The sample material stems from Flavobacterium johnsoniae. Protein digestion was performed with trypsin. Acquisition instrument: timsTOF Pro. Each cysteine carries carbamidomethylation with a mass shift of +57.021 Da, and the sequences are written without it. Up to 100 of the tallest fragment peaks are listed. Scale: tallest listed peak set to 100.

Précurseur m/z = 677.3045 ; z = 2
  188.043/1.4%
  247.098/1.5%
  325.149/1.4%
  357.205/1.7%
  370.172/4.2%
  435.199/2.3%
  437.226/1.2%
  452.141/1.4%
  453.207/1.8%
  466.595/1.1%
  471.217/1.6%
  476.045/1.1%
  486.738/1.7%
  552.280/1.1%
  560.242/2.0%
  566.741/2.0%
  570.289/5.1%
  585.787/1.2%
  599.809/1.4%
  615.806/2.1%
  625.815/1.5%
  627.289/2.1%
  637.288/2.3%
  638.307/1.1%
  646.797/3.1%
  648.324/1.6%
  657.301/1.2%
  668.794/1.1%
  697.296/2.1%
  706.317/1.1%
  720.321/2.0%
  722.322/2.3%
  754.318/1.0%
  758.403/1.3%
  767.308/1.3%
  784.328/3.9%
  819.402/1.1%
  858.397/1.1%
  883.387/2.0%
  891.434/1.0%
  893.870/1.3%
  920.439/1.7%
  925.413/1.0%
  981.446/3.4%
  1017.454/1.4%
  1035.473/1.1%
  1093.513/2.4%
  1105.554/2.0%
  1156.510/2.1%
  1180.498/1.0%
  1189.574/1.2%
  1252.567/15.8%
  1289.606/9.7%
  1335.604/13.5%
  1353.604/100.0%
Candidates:
1) TPGNTVSNM(ox)SSSR - high, 90%
Molecular formula: C51H88N18O23S
Monoisotopic mass: 1352.5990 Da
Error: -3.4 ppm
Intensity explained: 62%
Measured neutral mass: 1352.594 Da
Residues whose order the peaks leave open: P2-N4, N8-R13
Peak identities: 697.296 = y6, 784.328 = y7, 883.387 = y8, 1252.567 = y12, 370.172 = b4, 471.217 = b5, 570.289 = b6, 767.308 = y7-17, 819.402 = y8-64, 920.439 = y9-64, 453.207 = b5-18, 552.280 = b6-18, 668.794 = precursor-17^2, 1353.604 = precursor